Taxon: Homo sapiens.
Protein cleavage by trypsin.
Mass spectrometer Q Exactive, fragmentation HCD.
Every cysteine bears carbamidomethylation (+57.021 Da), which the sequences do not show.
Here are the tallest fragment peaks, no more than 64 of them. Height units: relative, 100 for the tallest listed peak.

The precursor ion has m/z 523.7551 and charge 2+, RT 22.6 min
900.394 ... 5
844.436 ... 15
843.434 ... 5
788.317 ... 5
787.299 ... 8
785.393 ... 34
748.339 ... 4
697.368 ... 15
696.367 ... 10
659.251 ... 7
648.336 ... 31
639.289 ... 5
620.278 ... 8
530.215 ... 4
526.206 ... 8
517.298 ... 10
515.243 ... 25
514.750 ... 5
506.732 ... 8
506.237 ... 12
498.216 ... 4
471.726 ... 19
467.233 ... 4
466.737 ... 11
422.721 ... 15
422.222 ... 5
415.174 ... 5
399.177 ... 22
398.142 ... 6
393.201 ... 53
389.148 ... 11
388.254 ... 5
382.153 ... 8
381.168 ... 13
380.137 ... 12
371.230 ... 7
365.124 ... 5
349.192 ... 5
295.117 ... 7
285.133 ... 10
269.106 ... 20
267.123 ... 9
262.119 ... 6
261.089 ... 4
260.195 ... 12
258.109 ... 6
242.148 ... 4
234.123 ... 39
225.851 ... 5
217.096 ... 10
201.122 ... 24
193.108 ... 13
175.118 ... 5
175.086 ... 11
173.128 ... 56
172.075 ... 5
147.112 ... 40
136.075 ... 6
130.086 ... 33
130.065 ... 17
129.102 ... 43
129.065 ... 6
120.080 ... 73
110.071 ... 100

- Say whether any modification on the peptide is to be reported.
  No, none to report.

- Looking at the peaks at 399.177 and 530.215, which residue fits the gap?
  With a residue mass of 131.040, methionine (M) matches the gap of 131.038.

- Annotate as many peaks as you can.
  immonium H 110.07
immonium F 120.08
y6 2+ 393.20
y1-H2O 129.10
y1 147.11
a2 234.12
y6 785.39
y1-NH3 130.09
y5 648.34
precursor-NH3 2+ 515.24
b3 399.18
internal HM 269.11
b3-H2O 381.17
y2 260.20
internal MEQ 389.15
y7 2+ 466.74
internal FH 285.13
y4 517.30
internal HMEQ 526.21
b3-NH3 382.15
b5 659.25
y3-NH3 371.23
b2 262.12
internal EQ 258.11
b7 900.39
precursor-H2O 2+ 514.75
y3 388.25
internal QL 242.15
internal ME 261.09
b4 530.22

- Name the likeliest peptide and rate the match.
  NFHMEQLK
Posterior probability: 99%

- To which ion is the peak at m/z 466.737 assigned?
  m/z 466.737: y7 2+, the last 7 residues (FHMEQLK), charge 2+.

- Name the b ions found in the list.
  b2, b3, b4, b5 and b7.

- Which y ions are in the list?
  y1, y2, y3, y4, y5, y6 and y7.